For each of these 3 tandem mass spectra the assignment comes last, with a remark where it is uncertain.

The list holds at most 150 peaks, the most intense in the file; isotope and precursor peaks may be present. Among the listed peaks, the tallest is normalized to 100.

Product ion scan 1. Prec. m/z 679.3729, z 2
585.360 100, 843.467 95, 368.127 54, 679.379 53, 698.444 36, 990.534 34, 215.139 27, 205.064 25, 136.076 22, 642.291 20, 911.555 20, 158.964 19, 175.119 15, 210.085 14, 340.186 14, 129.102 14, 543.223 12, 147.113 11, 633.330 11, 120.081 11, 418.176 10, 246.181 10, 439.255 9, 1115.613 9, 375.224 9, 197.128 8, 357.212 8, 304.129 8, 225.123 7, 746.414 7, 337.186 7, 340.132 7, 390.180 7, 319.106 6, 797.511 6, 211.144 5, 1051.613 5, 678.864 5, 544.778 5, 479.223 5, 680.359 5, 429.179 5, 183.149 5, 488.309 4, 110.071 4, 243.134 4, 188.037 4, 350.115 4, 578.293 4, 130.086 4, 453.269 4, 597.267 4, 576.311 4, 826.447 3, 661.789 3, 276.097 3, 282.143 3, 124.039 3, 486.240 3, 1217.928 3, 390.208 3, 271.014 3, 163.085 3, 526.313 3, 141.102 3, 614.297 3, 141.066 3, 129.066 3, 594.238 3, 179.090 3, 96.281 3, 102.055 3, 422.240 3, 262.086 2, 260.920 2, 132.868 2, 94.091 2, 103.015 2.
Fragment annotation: 102.055 = a1 | 129.102 = y1-18 | 130.086 = y1-17 | 147.113 = y1 | 215.139 = a2 | 225.123 = b2-18 | 243.134 = b2 | 246.181 = y2 | 282.143 = b3-18 | 319.106 = internal GM[Oxidation]N | 340.186 = internal PIE | 357.212 = y3-18 | 375.224 = y3 | 418.176 = internal GM[Oxidation]NV | 429.179 = b4-18 | 439.255 = internal PIEV | 453.269 = internal IPIE | 488.309 = y4 | 543.223 = b5-18 | 585.360 = y5 | 642.291 = b6-18 | 698.444 = y6 | 797.511 = y7 | 911.555 = y8 | 1051.613 = y10-64 | 1115.613 = y10
Possible identities:
1. EIGM[Oxidation]NVIPIEVK, 0.99

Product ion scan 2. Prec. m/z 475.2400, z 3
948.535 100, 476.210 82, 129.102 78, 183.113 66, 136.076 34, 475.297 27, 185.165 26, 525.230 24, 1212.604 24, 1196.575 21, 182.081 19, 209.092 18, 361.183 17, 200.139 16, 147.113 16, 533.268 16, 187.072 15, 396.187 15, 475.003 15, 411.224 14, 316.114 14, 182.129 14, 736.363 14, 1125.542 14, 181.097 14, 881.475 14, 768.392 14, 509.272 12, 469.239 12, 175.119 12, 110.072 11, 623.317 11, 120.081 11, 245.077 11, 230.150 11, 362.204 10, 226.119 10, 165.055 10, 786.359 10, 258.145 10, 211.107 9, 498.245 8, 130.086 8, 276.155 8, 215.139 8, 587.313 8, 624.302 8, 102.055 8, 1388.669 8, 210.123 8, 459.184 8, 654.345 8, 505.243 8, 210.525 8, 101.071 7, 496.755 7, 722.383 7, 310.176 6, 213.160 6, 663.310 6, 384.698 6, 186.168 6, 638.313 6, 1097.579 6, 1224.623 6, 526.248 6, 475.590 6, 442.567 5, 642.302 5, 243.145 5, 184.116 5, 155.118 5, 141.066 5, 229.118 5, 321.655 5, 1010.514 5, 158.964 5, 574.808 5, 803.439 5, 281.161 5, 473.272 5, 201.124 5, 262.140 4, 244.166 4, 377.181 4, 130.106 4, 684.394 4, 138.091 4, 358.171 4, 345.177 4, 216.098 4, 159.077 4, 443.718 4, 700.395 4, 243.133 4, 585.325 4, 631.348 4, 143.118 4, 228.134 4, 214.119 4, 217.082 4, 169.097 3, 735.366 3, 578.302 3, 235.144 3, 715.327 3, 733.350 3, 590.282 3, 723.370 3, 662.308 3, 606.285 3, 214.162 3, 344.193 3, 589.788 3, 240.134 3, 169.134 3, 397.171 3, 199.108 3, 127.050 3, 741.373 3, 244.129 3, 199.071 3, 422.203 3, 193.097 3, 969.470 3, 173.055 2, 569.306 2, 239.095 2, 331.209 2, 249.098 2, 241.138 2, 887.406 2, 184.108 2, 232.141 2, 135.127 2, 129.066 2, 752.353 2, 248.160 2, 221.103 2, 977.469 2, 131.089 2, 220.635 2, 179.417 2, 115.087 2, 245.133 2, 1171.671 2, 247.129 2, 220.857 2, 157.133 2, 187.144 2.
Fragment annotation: 101.071 = a1 | 102.055 = E immonium | 136.076 = Y immonium | 182.081 = y1 | 200.139 = a2 | 210.123 = b2-18 | 211.107 = b2-17 | 228.134 = b2 | 281.161 = b3-18 | 310.176 = y2 | 316.114 = internal ADE | 345.177 = internal KDT | 358.171 = internal NKD | 384.698 = y6^2 | 396.187 = b4-18 | 397.171 = b4-17 | 411.224 = y3 | 469.239 = precursor-18^3 | 473.272 = internal KDTK | 496.755 = y8-18^2 | 498.245 = b9-18^2 | 525.230 = b5-18 | 526.248 = y4 | 589.788 = y10-18^2 | 590.282 = y10-17^2 | 638.313 = b6-18 | 654.345 = y5 | 752.353 = b7-18 | 768.392 = y6 | 881.475 = y7 | 1010.514 = y8 | 1125.542 = y9 | 1196.575 = y10 | 1224.623 = b11-18
Possible identities:
1. QVADEINKDTKY, 0.99

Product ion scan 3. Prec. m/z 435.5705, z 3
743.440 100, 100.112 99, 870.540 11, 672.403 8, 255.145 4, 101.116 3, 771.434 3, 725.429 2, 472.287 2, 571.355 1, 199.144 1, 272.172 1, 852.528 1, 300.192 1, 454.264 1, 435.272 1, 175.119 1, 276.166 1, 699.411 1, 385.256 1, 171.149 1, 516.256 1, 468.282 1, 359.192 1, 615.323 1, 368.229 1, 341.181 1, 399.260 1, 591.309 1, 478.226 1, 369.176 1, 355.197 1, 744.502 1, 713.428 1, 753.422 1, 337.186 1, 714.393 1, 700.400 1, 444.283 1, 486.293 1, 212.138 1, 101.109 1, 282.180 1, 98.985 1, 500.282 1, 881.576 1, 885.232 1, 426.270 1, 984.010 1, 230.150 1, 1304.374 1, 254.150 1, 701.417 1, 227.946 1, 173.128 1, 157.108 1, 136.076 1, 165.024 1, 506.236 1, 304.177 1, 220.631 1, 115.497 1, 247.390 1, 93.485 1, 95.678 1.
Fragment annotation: 157.108 = y1-18 | 175.119 = y1 | 276.166 = y2 | 304.177 = b2 | 478.226 = y4 | 516.256 = b4 | 591.309 = y5 | 615.323 = b5 | 714.393 = b6 | 771.434 = y7-18
Possible identities:
1. FRPDVVISDTR, 0.60
2. none of these, 0.40

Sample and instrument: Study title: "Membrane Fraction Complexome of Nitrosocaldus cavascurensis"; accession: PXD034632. The sample under study is from Candidatus Nitrosocaldus cavascurensis. The study investigates the subunit composition of the archaeal ammonia monooxygenase (AMO) complex using blue-native PAGE complexome profiling of membrane protein complexes. This dataset covers the thermophilic ammonia-oxidizing archaeon Nitrosocaldus cavascurensis, grown as a bioreactor batch culture; selected gel bands from one membrane preparation were analysed by mass spectrometry. Peptides were generated by digestion with trypsin. The peptides were measured on Q Exactive HF. Note that fragments of known charge are reported as if singly charged.